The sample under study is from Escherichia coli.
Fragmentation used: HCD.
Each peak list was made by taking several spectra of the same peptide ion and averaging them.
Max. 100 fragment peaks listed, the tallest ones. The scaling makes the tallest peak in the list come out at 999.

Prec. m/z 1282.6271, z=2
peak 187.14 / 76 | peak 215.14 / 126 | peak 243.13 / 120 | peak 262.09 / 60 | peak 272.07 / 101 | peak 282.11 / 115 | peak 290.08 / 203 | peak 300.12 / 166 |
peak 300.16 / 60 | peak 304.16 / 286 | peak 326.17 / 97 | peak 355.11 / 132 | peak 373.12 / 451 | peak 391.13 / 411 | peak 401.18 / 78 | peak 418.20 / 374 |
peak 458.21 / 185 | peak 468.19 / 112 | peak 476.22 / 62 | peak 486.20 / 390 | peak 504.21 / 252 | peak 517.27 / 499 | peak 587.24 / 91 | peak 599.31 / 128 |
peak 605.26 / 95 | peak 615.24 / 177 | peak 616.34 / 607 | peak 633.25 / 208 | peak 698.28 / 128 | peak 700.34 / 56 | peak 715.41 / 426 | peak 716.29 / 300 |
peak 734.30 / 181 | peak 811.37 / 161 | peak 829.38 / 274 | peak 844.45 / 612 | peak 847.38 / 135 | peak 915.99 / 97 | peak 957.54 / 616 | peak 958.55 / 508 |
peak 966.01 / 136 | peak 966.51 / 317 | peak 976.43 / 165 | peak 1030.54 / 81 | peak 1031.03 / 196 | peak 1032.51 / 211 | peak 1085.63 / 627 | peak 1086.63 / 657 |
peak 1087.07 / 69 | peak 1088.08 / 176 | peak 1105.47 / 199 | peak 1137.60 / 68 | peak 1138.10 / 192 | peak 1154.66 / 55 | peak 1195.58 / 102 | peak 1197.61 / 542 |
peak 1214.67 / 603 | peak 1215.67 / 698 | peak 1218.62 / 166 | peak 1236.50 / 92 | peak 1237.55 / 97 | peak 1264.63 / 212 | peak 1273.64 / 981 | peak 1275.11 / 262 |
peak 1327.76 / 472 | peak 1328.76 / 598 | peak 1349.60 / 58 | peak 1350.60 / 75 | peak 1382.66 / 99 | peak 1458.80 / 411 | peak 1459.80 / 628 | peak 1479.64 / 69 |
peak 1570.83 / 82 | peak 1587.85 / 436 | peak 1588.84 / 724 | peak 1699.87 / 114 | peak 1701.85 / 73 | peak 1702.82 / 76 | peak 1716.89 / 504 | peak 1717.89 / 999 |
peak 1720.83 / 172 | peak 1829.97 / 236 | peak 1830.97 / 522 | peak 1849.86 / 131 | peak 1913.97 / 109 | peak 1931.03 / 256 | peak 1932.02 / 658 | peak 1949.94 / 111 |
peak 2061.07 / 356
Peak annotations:
187.14,internal TL-CO
215.14,internal TL
243.13,internal LE
262.09,a2
272.07,b2-H2O
290.08,b2
304.16,y2
373.12,b3-H2O
391.13,b3
401.18,y3-H2O
476.22,a4
486.20,b4-H2O
504.21,b4
599.31,y5-H2O
605.26,a5
615.24,b5-H2O
633.25,b5
716.29,b6-H2O
734.30,b6
829.38,b7-H2O
847.38,b7
915.99,y15++
957.54,y16-H2O++
958.55,y8
966.51,y16++
976.43,b8
1031.03,y17++
1086.63,y9
1105.47,b9
1138.10,y19++
1195.58,b20++
1215.67,y10
1236.50,b10
1273.64,parent-H2O++
1328.76,y11
1349.60,b11
1350.60,b11 M+1
1459.80,y12
1570.83,y13-H2O
1588.84,y13
1699.87,y14-H2O
1701.85,b14-H2O
1702.82,b14-NH3
1717.89,y14
1830.97,y15
1913.97,y16-H2O
1932.02,y16
2061.07,y17
First choice: EC(cam)TLETLEEMLEKLEVVVN(deam)ER
Probability: 99%
Matched intensity: 58% | Bonds covered: 14 of 20 | Protein: DNA-binding protein H-NS (hns, P0ACF8) | Protein's organism: Escherichia coli | Order not shown by the fragments: E1-C2, L14-N19